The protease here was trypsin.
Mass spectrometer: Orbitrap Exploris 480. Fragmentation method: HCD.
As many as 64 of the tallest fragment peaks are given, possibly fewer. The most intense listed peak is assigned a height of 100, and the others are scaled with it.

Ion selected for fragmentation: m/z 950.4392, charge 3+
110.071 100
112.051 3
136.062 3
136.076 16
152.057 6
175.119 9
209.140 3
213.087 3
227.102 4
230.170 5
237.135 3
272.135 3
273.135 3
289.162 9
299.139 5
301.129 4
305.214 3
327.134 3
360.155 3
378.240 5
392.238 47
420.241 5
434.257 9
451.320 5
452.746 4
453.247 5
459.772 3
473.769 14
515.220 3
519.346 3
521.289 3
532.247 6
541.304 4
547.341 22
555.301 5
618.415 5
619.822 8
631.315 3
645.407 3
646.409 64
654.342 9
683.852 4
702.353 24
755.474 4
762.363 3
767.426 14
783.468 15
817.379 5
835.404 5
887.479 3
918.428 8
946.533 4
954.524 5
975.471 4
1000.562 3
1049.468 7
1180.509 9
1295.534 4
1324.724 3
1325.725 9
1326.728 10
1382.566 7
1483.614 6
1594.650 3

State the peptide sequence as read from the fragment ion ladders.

The precursor's neutral mass is 2848.296 Da, given m/z 950.4392 and charge 3+.

y fragments, read from the C-terminus, starting with one water and one proton (19.018):
y1 175.119: +156.101 = R
y2 289.162: +114.043 = N
y4 532.247: +243.085 = possibly D + Q, or E + N, or G + W
y5 631.315: +99.068 = V
y6 702.353: +71.038 = A
y7 817.379: +115.026 = D
y8 918.428: +101.049 = T
y9 1049.468: +131.040 = M
y10 1180.509: +131.041 = M
y11 1295.534: +115.025 = D
y12 1382.566: +87.032 = S
y13 1483.614: +101.048 = T
From the last y ion up to MH+: 1365.69 = an unassigned stretch

Take a proton (1.007) as the start and read the b series from the N-terminus:
b1 434.257: +433.250 = E with the terminal +304.21
b2 547.341: +113.084 = L/I
b3 646.409: +99.068 = V
b4 783.468: +137.059 = H
b5 946.533: +163.065 = Y

Joining the ladders at b 946.533 and y 1483.614: 420.16 = an unassigned stretch

Result: [+304.2071]-ELVHY<gap 420.16>TSDMMTDAV<gap 243.085>NR, incomplete where a mass is shown. L = Leu or Ile.

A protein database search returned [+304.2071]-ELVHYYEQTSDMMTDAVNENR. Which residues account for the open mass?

420.16: YEQ, 420.164 by calculation
243.085: NE, 243.086 by calculation
Whole peptide: calculated 2848.297 Da, measured 2848.296.

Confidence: 0.99
Interpreted peaks: 175.119 [y1], 289.162 [y2], 532.247 [y4], 631.315 [y5], 702.353 [y6], 817.379 [y7], 918.428 [y8], 1049.468 [y9], 1180.509 [y10], 1295.534 [y11], 1382.566 [y12], 1483.614 [y13], 434.257 [b1], 547.341 [b2], 646.409 [b3], 783.468 [b4], 392.238 [b4++], 946.533 [b5], 473.769 [b5++], 555.301 [b6++], 619.822 [b7++], 683.852 [b8++], 835.404 [b11++], 272.135 [y2-NH3], 515.220 [y4-NH3], 1594.650 [y14-NH3], 519.346 [a2], 618.415 [a3], 755.474 [a4], 209.140 [VH-CO internal], 237.135 [VH internal], 273.135 [HY-CO internal], 299.139 [YY-CO internal], 301.129 [HY internal], 327.134 [YY internal], 110.071 [imm(H)], 136.076 [imm(Y)], 305.214 [intact tag]